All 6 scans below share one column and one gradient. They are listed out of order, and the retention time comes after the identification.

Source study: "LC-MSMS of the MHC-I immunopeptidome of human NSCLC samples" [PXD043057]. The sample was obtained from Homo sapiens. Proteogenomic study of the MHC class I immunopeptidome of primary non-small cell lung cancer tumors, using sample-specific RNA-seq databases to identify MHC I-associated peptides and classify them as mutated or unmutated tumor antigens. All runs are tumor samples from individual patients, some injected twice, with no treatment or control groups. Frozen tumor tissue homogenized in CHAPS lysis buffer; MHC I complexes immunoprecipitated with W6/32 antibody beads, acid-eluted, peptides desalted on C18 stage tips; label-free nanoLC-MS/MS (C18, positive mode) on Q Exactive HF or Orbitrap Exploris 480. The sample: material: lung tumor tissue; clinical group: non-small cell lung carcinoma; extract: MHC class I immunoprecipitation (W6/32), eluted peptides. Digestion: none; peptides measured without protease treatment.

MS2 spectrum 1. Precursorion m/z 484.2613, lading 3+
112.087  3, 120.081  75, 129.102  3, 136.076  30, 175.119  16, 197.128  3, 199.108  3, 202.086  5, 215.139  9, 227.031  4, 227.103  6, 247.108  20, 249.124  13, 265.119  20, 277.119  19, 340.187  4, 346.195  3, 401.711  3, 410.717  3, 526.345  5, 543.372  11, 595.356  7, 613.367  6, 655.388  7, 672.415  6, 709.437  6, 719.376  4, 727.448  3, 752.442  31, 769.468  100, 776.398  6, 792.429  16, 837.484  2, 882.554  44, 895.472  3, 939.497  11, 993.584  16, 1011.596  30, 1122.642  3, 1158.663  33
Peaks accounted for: 175.119 [y1 +R]; 543.372 [y4 +LVR]; 672.415 [y5 +E]; 769.468 [y6 +P]; 882.554 [y7 +L]; 1011.596 [y8 +E]; 1158.663 [y9 +F]; 526.345 [y4-NH3]; 655.388 [y5-NH3]; 752.442 [y6-NH3]; 993.584 [y8-H2O]; 265.119 [a2]; 199.108 [int PE-CO]; 227.103 [int PE]; 249.124 [int FE-CO]; 277.119 [int FE]; 340.187 [int ELP]; 595.356 [int PELVR]; 112.087 [imm(R-NH3)]; 120.081 [imm(F)]; 136.076 [imm(Y)]
Call: EYFELPELVRR
Match confidence: 0.99
RT (min): 66.3

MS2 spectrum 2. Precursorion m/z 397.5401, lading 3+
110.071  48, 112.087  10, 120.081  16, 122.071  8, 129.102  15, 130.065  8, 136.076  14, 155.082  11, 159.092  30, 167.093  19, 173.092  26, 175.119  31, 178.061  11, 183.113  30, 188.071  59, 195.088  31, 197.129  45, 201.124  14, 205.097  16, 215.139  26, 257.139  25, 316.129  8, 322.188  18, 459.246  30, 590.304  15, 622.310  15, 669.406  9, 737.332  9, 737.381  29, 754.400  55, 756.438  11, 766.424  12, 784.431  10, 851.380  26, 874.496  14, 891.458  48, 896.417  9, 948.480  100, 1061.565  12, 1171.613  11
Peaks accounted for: 175.119 [y1 +R]; 754.400 [y5]; 891.458 [y6 +H]; 948.480 [y7 +G]; 1061.565 [y8 +I]; 590.304 [y4-NH3]; 215.139 [a2]; 167.093 [int GH-CO]; 195.088 [int GH]; 110.071 [imm(H)]; 112.087 [imm(R-NH3)]; 120.081 [imm(F)]
Call: EIGHFFRER
Match confidence: 0.99
RT (min): 38.3

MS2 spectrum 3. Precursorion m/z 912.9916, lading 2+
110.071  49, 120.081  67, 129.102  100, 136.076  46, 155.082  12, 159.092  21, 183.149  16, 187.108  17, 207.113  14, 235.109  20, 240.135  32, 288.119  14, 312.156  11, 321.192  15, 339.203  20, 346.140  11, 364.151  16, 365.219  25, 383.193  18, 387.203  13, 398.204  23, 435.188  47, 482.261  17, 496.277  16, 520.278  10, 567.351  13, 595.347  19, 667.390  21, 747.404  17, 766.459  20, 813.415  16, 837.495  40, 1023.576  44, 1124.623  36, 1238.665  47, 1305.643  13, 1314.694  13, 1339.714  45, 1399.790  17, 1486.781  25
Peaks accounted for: 187.108 [y2 +PA]; 398.204 [y5 +PGG]; 667.390 [y7 +RI]; 766.459 [y8 +V]; 837.495 [y9 +A]; 1023.576 [y10 +W]; 1124.623 [y11 +T]; 1238.665 [y12 +N]; 1339.714 [y13 +T]; 1486.781 [y14 +F]; 240.135 [b2 +[Gln->pyro-Glu]-QK]; 339.203 [b3 +V]; 1314.694 [b11]; 321.192 [b3-H2O]; 155.082 [int PG]; 120.081 [imm(F)]; 159.092 [imm(W)]
Call: [Gln->pyro-Glu]-QKVFTNTWAVRIPGGPA
Match confidence: 0.99
RT (min): 68.6

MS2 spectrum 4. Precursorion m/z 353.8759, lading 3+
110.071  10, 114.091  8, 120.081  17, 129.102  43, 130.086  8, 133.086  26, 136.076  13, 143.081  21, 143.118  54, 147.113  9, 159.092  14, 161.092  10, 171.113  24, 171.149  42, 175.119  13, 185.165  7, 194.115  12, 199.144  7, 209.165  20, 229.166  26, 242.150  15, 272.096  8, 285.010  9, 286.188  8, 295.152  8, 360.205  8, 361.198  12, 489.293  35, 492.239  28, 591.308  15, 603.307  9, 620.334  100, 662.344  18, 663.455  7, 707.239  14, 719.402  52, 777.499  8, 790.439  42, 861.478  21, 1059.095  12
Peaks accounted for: 147.113 [y1 +K]; 489.293 [y3 +WR]; 620.334 [y4 +M]; 719.402 [y5 +V]; 360.205 [y5²⁺]; 790.439 [y6 +A]; 861.478 [y7 +A]; 199.144 [b2 +VV]; 129.102 [y1-H2O]; 130.086 [y1-NH3]; 286.188 [y2-NH3]; 603.307 [y4-NH3]; 171.149 [a2]; 143.081 [int AA]; 143.118 [int VA-CO]; 171.113 [int VA]; 242.150 [int VAA]; 159.092 [imm(W)]
Call: VVAAVMWRK
Match confidence: 0.99
RT (min): 40.9

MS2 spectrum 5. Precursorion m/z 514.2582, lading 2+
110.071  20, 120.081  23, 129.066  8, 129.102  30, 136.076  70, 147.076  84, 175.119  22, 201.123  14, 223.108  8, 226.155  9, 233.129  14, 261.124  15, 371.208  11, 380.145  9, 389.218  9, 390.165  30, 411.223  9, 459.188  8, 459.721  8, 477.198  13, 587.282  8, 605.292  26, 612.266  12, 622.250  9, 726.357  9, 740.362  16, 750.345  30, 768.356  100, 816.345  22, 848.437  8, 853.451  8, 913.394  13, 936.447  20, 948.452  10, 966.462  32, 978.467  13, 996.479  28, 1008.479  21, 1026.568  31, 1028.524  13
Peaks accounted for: 147.076 [y2 +GA]; 226.155 [b2 +KP]; 389.218 [b3 +Y]; 605.292 [b5 +ES]; 768.356 [b6 +Y]; 129.066 [y2-H2O]; 371.208 [b3-H2O]; 587.282 [b5-H2O]; 750.345 [b6-H2O]; 740.362 [a6]; 233.129 [int PY-CO]; 261.124 [int PY]; 380.145 [int YES]; 390.165 [int PYE]; 477.198 [int PYES]; 136.076 [imm(Y)]
Call: KPYESYIGA
Match confidence: 0.99
RT (min): 36.9

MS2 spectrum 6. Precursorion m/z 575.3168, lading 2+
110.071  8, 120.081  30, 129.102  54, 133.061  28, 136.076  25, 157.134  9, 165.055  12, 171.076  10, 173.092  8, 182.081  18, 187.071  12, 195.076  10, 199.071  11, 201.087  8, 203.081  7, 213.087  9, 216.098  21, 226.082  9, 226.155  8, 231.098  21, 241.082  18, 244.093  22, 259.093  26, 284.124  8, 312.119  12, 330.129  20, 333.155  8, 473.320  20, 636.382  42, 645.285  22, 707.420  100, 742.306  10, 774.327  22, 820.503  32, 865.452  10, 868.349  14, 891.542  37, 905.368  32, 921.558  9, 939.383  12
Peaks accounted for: 473.320 [y4]; 636.382 [y5 +Y]; 707.420 [y6 +A]; 820.503 [y7 +I]; 891.542 [y8 +A]; 259.093 [b2 +EE]; 330.129 [b3 +A]; 241.082 [b2-H2O]; 312.119 [b3-H2O]; 231.098 [a2]; 173.092 [int EA-CO]; 201.087 [int EA]; 136.076 [imm(Y)]
Call: EEAIAYGRKL
Match confidence: 0.99
RT (min): 35.2